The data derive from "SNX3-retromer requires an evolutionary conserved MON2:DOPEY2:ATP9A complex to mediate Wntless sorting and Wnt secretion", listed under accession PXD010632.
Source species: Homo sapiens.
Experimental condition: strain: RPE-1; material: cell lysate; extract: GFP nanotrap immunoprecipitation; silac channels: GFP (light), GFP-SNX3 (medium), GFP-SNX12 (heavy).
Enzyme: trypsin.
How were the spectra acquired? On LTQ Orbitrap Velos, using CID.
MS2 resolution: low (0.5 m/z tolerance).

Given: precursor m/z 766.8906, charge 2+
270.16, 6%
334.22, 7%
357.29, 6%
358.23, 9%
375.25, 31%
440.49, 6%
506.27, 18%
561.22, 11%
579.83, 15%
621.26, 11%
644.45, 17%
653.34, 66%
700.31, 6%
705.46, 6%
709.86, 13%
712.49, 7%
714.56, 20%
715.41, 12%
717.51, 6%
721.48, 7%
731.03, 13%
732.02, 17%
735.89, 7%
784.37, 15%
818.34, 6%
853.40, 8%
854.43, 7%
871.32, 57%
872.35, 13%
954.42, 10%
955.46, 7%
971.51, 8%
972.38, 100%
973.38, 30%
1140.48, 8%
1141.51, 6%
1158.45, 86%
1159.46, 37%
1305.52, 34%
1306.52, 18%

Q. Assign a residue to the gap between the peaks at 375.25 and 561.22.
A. Taking the difference yields 185.97, in agreement with tryptophan (W), residue mass 186.08.

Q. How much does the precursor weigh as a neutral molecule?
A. With 1.00728 as the proton mass, (m/z − 1.00728) × 2 = 1531.767 Da.

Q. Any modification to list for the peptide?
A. Yes, it carries a heavy SILAC label on K11 and a heavy SILAC label on K12.

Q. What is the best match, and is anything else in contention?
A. NLFWTSYDTNK[Label:13C(6)15N(2)]K[Label:13C(6)15N(2)]
Assignment confidence: 99%

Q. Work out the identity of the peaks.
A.
  357.29 b(3)-H2O+
  358.23 b(3)-NH3+
  375.25 b(3)+
  506.27 y(4)+
  561.22 b(4)+
  579.83 y(9)++
  621.26 y(5)+
  644.45 y(10)-H2O++
  653.34 y(10)++
  709.86 y(11)++
  784.37 y(6)+
  853.40 y(7)-H2O+
  871.32 y(7)+
  872.35 y(7)+ 13C
  954.42 y(8)-H2O+
  972.38 y(8)+
  973.38 y(8)+ 13C
  1140.48 y(9)-H2O+
  1158.45 y(9)+
  1159.46 y(9)+ 13C
  1305.52 y(10)+
  1306.52 y(10)+ 13C

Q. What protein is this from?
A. Prolow-density lipoprotein receptor-related protein 1 (LRP1, Q07954), residues 1671 to 1682.

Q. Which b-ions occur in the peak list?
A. b3 and b4.

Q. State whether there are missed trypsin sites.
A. No missed cleavages.